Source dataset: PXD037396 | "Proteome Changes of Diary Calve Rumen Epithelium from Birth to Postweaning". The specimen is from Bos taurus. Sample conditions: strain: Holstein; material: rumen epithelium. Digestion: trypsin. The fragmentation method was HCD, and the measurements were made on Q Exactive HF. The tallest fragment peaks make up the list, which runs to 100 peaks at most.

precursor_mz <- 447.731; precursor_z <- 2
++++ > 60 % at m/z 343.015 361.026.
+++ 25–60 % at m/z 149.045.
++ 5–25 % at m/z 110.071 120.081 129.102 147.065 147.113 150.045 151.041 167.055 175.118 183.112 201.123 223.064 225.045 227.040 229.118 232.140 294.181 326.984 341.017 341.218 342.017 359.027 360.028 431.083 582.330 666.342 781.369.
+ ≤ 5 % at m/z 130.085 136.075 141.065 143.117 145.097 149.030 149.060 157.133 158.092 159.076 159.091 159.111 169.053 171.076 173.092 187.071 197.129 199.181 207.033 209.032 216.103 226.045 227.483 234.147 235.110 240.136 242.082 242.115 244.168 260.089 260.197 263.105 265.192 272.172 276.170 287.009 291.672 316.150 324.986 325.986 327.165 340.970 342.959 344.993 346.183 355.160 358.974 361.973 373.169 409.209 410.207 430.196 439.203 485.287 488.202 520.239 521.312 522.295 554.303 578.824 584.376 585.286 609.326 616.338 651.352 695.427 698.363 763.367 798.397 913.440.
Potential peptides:
  LDGSLDFK - almost certain, 99%
Modifications: none
Formula: C40H63N9O14
Monoisotopic mass: 893.4494 Da
Bond coverage: 7 of 7
From protein: Fibrinogen gamma-B chain (FGG, P12799)
Species: Bos taurus
Order not shown by the fragments: none
Annotated peaks: 781.369 = y7, 294.181 = y2, 666.342 = y6, 201.123 = a2, 147.113 = y1, 120.081 = immonium F, 129.102 = y1-H2O, 229.118 = b2, 409.209 = y3, 373.169 = b4, 130.085 = y1-NH3, 763.367 = y7-H2O, 522.295 = y4, 355.160 = b4-H2O, 609.326 = y5, 276.170 = y2-H2O